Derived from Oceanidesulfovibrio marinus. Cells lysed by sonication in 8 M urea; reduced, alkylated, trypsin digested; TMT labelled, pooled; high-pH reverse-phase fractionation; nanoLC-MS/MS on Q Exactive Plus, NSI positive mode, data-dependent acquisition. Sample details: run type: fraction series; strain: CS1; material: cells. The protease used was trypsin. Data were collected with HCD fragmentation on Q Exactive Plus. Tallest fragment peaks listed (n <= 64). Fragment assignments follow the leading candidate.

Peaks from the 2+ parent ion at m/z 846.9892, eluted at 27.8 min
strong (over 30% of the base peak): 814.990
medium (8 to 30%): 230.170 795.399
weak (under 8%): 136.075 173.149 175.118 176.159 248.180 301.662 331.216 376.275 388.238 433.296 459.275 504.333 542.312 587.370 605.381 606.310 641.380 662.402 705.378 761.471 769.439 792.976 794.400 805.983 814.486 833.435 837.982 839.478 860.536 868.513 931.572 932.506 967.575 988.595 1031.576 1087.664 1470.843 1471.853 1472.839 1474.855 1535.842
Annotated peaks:
- 376.275: y1 +K[TMT6plex]
- 433.296: y2 +G
- 504.333: y3 +A
- 605.381: y4 +T
- 662.402: y5 +G
- 761.471: y6 +V
- 860.536: y7 +V
- 931.572: y8 +A
- 988.595: y9 +G
- 1087.664: y10 +V
- 331.216: b1 +[TMT6plex]-T
- 388.238: b2 +G
- 459.275: b3 +A
- 606.310: b4 +M[Oxidation]
- 705.378: b5 +V
- 833.435: b7 +GA
- 932.506: b8 +V
- 1031.576: b9 +V
- 587.370: y4-18
- 542.312: b4-64
- 641.380: b5-64
- 769.439: b7-64
- 967.575: b9-64
- 814.990: precursor-64(2+)
- 837.982: precursor-18(2+)
- 230.170: cleaved tag
Likeliest peptide: [TMT6plex]-TGAM[Oxidation]VGAVVGTAGK[TMT6plex] (prob. 99%)
Modifications: a TMT 6/10/11-plex tag on the N-terminus, oxidation on M4 and a TMT 6/10/11-plex tag on K14
Error: -0.4 ppm
Intensity explained: 79%
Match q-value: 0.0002
Source protein: UPF0173 metal-dependent hydrolase E8L03_19450 (E8L03_19450, A0ABX6NJV4)